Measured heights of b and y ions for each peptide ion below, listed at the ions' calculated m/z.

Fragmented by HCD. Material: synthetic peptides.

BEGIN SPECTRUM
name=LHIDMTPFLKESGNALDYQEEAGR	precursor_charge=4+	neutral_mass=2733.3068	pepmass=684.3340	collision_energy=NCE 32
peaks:
mz 175.119 intens 14 [y1]
mz 232.140 intens 10 [y2]
mz 251.150 intens 59 [b2]
mz 303.178 intens 29 [y3]
mz 364.234 intens 12 [b3]
mz 432.220 intens 44 [y4]
mz 479.261 intens 10 [b4]
mz 552.280 intens 9 [b15 3+]
mz 561.263 intens 92 [y5]
mz 610.302 intens 9 [b5]
mz 689.321 intens 70 [y6]
mz 711.349 intens 55 [b6]
mz 792.398 intens 43 [b14 2+]
mz 827.917 intens 46 [b15 2+]
mz 852.385 intens 60 [y7]
mz 941.972 intens 44 [b17 2+]
mz 955.471 intens 16 [b8]
mz 967.412 intens 100 [y8]
mz 1068.555 intens 17 [b9]
END SPECTRUM

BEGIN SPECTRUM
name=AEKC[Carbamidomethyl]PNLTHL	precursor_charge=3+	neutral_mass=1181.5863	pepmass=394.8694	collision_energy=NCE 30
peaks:
mz 132.102 intens 100 [y1]
mz 201.087 intens 15 [b2]
mz 269.161 intens 57 [y2]
mz 370.208 intens 27 [y3]
mz 483.293 intens 12 [y4]
mz 489.213 intens 16 [b4]
mz 491.761 intens 16 [y8 2+]
mz 694.388 intens 49 [y6]
mz 854.419 intens 17 [y7]
END SPECTRUM

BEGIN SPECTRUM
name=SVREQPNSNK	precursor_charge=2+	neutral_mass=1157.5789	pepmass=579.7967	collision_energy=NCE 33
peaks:
mz 147.113 intens 23 [y1]
mz 187.108 intens 6 [b2]
mz 261.156 intens 20 [y2]
mz 343.209 intens 10 [b3]
mz 348.188 intens 18 [y3]
mz 349.185 intens 6 [b6 2+]
mz 406.206 intens 5 [b7 2+]
mz 449.723 intens 8 [b8 2+]
mz 462.231 intens 4 [y4]
mz 472.251 intens 14 [b4]
mz 486.746 intens 3 [y8 2+]
mz 559.283 intens 26 [y5]
mz 600.310 intens 100 [b5]
mz 697.363 intens 4 [b6]
mz 811.406 intens 54 [b7]
mz 816.385 intens 7 [y7]
mz 898.438 intens 32 [b8]
mz 1012.481 intens 33 [b9]
END SPECTRUM

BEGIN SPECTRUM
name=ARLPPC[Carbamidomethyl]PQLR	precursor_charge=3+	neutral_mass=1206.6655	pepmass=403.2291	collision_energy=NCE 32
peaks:
mz 171.118 intens 1 [b3 2+]
mz 175.119 intens 31 [y1]
mz 219.645 intens 13 [b4 2+]
mz 228.146 intens 8 [b2]
mz 257.161 intens 7 [y4 2+]
mz 268.171 intens 4 [b5 2+]
mz 288.203 intens 8 [y2]
mz 341.230 intens 88 [b3]
mz 416.262 intens 10 [y3]
mz 438.282 intens 12 [b4]
mz 513.314 intens 100 [y4]
mz 673.345 intens 6 [y5]
mz 695.366 intens 4 [b6]
mz 770.398 intens 3 [y6]
END SPECTRUM

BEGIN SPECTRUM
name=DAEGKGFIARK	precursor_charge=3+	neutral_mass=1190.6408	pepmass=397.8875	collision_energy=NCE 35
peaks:
mz 147.113 intens 100 [y1]
mz 187.071 intens 37 [b2]
mz 303.214 intens 27 [y2]
mz 374.251 intens 66 [y3]
mz 410.264 intens 15 [y7 2+]
mz 438.774 intens 40 [y8 2+]
mz 487.335 intens 43 [y4]
mz 503.296 intens 25 [y9 2+]
mz 523.275 intens 10 [b10 2+]
mz 538.814 intens 18 [y10 2+]
mz 634.404 intens 21 [y5]
mz 691.425 intens 98 [y6]
mz 876.541 intens 9 [y8]
END SPECTRUM

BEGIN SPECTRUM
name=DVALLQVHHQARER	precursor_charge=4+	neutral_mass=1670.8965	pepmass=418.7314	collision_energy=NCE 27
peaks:
mz 175.119 intens 5 [y1]
mz 215.103 intens 23 [b2]
mz 286.140 intens 5 [b3]
mz 330.183 intens 1 [y5 2+]
mz 387.539 intens 7 [y9 3+]
mz 398.712 intens 12 [y6 2+]
mz 425.234 intens 50 [y10 3+]
mz 462.929 intens 34 [y11 3+]
mz 467.242 intens 32 [y7 2+]
mz 486.608 intens 95 [y12 3+]
mz 516.776 intens 42 [y8 2+]
mz 580.805 intens 75 [y9 2+]
mz 637.347 intens 100 [y10 2+]
mz 693.889 intens 6 [y11 2+]
END SPECTRUM

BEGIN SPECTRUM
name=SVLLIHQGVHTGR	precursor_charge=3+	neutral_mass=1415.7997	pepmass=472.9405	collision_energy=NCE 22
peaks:
mz 187.108 intens 17 [b2]
mz 232.140 intens 1 [y2]
mz 235.627 intens 1 [y4 2+]
mz 300.192 intens 10 [b3]
mz 313.672 intens 1 [y6 2+]
mz 333.188 intens 1 [y3]
mz 377.701 intens 2 [y7 2+]
mz 413.276 intens 4 [b4]
mz 446.231 intens 23 [y8 2+]
mz 470.247 intens 3 [y4]
mz 502.773 intens 28 [y9 2+]
mz 526.360 intens 1 [b5]
mz 542.817 intens 1 [b10 2+]
mz 559.315 intens 36 [y10 2+]
mz 615.857 intens 100 [y11 2+]
mz 626.337 intens 2 [y6]
mz 663.419 intens 1 [b6]
mz 665.391 intens 1 [y12 2+]
mz 754.395 intens 3 [y7]
mz 848.499 intens 1 [b8]
mz 891.454 intens 1 [y8]
mz 947.567 intens 1 [b9]
END SPECTRUM

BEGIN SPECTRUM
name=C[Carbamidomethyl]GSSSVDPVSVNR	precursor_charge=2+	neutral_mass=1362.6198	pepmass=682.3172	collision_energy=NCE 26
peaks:
mz 175.119 intens 4 [y1]
mz 218.059 intens 18 [b2]
mz 289.162 intens 15 [y2]
mz 305.091 intens 32 [b3]
mz 388.230 intens 7 [y3]
mz 392.123 intens 8 [b4]
mz 475.262 intens 24 [y4]
mz 479.155 intens 7 [b5]
mz 574.331 intens 2 [y5]
mz 578.224 intens 6 [b6]
mz 671.383 intens 100 [y6]
mz 693.251 intens 27 [b7]
mz 786.410 intens 72 [y7]
mz 885.479 intens 29 [y8]
mz 889.372 intens 5 [b9]
mz 972.511 intens 30 [y9]
mz 1059.543 intens 29 [y10]
mz 1075.472 intens 1 [b11]
mz 1146.575 intens 15 [y11]
mz 1203.596 intens 3 [y12]
END SPECTRUM

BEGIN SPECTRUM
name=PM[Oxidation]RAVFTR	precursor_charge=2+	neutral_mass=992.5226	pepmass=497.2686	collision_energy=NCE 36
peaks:
mz 175.119 intens 100 [y1]
mz 236.620 intens 1 [b4 2+]
mz 245.095 intens 4 [b2]
mz 276.167 intens 6 [y2]
mz 375.224 intens 28 [y6 2+]
mz 401.197 intens 2 [b3]
mz 423.235 intens 19 [y3]
mz 448.742 intens 2 [y7 2+]
mz 522.303 intens 20 [y4]
mz 571.302 intens 5 [b5]
mz 593.341 intens 71 [y5]
mz 718.370 intens 5 [b6]
mz 819.418 intens 2 [b7]
END SPECTRUM

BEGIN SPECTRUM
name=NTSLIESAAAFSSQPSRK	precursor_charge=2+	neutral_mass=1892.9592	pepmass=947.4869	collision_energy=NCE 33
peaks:
mz 147.113 intens 8 [y1]
mz 216.098 intens 62 [b2]
mz 303.130 intens 16 [b3]
mz 416.214 intens 34 [b4]
mz 487.299 intens 33 [y4]
mz 529.298 intens 11 [b5]
mz 615.357 intens 7 [y5]
mz 658.341 intens 4 [b6]
mz 683.341 intens 5 [y13 2+]
mz 702.389 intens 10 [y6]
mz 739.884 intens 6 [y14 2+]
mz 789.421 intens 28 [y7]
mz 796.426 intens 4 [y15 2+]
mz 839.942 intens 6 [y16 2+]
mz 887.447 intens 5 [b9]
mz 936.490 intens 39 [y8]
mz 1007.527 intens 48 [y9]
mz 1078.564 intens 62 [y10]
mz 1149.601 intens 33 [y11]
mz 1236.633 intens 74 [y12]
mz 1365.676 intens 100 [y13]
mz 1478.760 intens 49 [y14]
mz 1591.844 intens 12 [y15]
mz 1678.876 intens 7 [y16]
END SPECTRUM